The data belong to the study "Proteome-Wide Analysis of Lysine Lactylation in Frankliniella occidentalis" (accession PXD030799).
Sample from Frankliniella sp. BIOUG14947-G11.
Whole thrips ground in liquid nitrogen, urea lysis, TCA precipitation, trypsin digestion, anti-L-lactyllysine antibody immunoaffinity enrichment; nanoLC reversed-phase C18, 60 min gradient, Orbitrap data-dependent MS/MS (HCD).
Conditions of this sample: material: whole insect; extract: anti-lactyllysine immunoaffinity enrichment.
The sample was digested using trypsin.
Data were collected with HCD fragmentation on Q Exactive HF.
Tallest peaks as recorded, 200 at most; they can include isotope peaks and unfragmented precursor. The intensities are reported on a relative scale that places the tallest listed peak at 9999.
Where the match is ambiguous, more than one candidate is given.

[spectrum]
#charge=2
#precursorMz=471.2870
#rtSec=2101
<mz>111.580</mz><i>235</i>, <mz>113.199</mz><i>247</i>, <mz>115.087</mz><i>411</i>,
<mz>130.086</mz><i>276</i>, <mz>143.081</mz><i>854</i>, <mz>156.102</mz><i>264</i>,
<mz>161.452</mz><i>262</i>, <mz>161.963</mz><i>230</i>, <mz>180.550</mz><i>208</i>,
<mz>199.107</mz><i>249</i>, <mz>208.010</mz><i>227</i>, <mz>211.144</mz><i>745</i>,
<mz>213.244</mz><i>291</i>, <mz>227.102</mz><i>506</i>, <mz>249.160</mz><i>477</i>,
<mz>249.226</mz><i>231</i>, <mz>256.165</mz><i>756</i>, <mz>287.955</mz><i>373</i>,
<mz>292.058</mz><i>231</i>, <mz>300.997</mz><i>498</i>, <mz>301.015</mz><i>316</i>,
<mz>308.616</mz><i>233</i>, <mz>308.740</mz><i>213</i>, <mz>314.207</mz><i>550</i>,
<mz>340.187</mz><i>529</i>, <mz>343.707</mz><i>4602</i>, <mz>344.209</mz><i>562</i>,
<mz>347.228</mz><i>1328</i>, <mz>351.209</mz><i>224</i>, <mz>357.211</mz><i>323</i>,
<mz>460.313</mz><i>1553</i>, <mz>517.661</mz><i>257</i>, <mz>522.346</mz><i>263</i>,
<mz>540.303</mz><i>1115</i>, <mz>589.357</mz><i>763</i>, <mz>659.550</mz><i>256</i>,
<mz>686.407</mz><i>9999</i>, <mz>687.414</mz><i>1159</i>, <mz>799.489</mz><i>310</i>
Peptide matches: {"AAIPELK(+72.02)K": 0.85, "AAIPELKK(+72.02)": 0.05}
The doubt is over which residue is modified.
PTMs: lactylation on K7 | Monoisotopic mass: 940.5593 Da | Error: +0.1 ppm | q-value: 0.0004 | Source protein: Malate dehydrogenase (LOC113208789, A0A6J1STB9)
Fragment assignments for the first candidate: 347.228 = y2, 460.313 = y3, 589.357 = y4, 686.407 = y5, 343.707 = y5²⁺, 799.489 = y6, 143.081 = b2, 256.165 = b3, 130.086 = y1-NH3, 115.087 = a2, 199.107 = internal PE-CO, 211.144 = internal IP, 227.102 = internal PE, 314.207 = internal LK(+72.02), 340.187 = internal IPE, 540.303 = internal PELK(+72.02), 344.209 = y5²⁺+i, 687.414 = y5+i